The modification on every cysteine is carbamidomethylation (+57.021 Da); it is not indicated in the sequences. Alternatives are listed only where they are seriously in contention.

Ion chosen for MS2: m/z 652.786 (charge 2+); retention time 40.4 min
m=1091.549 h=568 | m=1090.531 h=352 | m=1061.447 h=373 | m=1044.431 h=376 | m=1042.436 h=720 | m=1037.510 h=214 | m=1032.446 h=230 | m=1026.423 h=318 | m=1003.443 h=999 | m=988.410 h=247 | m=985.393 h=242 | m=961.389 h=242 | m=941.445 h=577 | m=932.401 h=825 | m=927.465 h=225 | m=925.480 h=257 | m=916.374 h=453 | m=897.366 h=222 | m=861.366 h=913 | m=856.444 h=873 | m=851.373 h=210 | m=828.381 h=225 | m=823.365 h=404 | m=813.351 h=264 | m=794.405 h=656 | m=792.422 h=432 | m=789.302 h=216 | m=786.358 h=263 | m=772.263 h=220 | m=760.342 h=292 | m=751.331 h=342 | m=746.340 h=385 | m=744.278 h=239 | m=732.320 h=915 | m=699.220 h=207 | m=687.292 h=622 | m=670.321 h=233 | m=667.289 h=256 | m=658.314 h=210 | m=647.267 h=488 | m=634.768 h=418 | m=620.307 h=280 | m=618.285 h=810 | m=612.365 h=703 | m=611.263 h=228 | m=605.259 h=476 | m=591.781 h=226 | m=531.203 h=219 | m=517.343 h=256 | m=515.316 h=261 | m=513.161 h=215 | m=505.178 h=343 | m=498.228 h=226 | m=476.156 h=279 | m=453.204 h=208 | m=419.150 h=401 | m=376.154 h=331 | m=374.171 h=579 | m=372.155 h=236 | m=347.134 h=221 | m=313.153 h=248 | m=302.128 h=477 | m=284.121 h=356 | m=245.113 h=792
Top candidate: M[Oxidation]EVELNEAAGPE
ID confidence: very high
Mods: oxidation on M1
Formula: C53H85N13O23S
Calculated mass: 1303.5602 Da
Bond coverage: 7 of 11
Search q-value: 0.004
Neutral mass: 1303.557 Da
Peptide ends: one end was not made by the enzyme
Order taken from the database: M1-V3, E4-L5, P11-E12
Explained peaks:
- y2, 245.113
- y3-H2O, 284.121
- b3, 376.154
- b5, 618.285
- y7, 687.292
- b6, 732.320
- b7, 861.366
- b8, 932.401
- b9, 1003.443
- b10-H2O, 1042.436

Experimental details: Proteins were proteolysed with trypsin. The spectra were recorded on timsTOF Pro.